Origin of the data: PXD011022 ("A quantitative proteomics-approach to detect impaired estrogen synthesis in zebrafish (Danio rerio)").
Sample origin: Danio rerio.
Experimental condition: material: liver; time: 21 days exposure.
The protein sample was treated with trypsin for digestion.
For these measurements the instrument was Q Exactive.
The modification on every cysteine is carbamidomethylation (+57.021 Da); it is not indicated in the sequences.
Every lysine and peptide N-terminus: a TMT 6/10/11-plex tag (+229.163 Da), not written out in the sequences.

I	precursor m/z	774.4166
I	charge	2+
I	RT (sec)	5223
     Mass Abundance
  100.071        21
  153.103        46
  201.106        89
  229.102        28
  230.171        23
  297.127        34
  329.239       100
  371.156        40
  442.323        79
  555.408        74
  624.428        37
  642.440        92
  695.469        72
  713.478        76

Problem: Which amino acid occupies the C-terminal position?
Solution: That is phenylalanine (F).

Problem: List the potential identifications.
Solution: VIISAPSADAPMF
Match confidence: 99%

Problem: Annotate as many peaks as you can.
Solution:
y2: 297.13
b1: 329.24
b2: 442.32
b3: 555.41
b4: 642.44
b5: 713.48
b4-H2O: 624.43
b5-H2O: 695.47
internal PM-CO: 201.11
internal PM: 229.10
internal PSAD: 371.16
cleaved tag: 230.17

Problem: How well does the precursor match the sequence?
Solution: The theoretical value, m/z 774.4207, yields a relative error of -5.3 ppm.